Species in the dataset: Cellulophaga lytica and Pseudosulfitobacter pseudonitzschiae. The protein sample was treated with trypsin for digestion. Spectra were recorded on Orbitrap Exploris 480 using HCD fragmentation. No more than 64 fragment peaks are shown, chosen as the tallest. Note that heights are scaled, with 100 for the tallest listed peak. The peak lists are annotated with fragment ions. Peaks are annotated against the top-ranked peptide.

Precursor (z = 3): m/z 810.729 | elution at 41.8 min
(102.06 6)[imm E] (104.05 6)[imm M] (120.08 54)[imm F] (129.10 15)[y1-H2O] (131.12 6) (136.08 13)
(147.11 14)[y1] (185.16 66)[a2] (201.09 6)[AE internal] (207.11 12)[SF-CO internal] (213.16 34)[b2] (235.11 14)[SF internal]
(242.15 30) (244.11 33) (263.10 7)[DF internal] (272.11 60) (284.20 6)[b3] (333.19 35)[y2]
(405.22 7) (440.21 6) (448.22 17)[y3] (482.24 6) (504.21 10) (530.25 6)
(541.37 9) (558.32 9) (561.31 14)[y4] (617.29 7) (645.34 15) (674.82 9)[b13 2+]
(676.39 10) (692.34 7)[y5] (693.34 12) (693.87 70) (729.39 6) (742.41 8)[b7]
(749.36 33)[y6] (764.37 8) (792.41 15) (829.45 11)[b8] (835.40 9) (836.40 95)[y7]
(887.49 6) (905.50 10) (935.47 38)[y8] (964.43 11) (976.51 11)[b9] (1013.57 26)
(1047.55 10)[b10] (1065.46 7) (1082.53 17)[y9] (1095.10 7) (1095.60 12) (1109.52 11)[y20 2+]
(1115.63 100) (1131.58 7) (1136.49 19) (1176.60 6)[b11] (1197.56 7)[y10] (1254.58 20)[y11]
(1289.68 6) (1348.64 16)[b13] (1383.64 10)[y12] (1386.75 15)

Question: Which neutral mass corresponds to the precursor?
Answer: With 1.00728 as the proton mass, (m/z − 1.00728) × 3 = 2429.165 Da.

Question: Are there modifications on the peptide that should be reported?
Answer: No, nothing to report.

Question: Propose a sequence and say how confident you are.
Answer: VIASKNESFAEGDFVSGMLDWK
Confidence: secure, 99%
Also possible: none found

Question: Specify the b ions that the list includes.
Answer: b2, b3, b7, b8, b9, b10, b11 and b13.

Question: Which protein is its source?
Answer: 2-alkenal reductase (Celly_2842, F0RBK9, Cellulophaga lytica), residues 77 to 98.

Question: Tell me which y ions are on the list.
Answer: y1, y2, y3, y4, y5, y6, y7, y8, y9, y10, y11, y12 and y20.

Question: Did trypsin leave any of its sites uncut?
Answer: The missed-cleavage count is 1, with no cut after K5.